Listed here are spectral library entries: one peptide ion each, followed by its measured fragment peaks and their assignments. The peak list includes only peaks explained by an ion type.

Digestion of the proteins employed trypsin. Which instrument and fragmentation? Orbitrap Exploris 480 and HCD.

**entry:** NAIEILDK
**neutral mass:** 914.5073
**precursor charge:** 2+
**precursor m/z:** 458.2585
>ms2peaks
129.10[42] (y1-H2O)
130.09[18] (y1-NH3)
147.11[47] (y1)
157.13[16] (AI-CO internal)
158.09[100] (a2)
169.06[7] (b2-NH3)
185.13[6] (AI internal)
186.09[46] (b2)
199.18[9] (IL-CO internal)
201.12[5] (LD-CO internal)
215.14[19] (IE-CO internal)
227.17[4] (IL internal)
229.12[5] (LD internal)
243.13[44] (IE internal)
244.13[12] (y2-H2O)
262.14[54] (y2)
271.17[5] (a3)
282.14[6] (b3-NH3)
299.17[12] (b3)
314.17[6] (AIE internal)
356.22[20] (IEI internal)
375.22[51] (y3)
488.31[30] (y4)
599.34[24] (y5-H2O)
617.35[62] (y5)
730.43[40] (y6)
801.47[10] (y7)
ID confidence: 0.99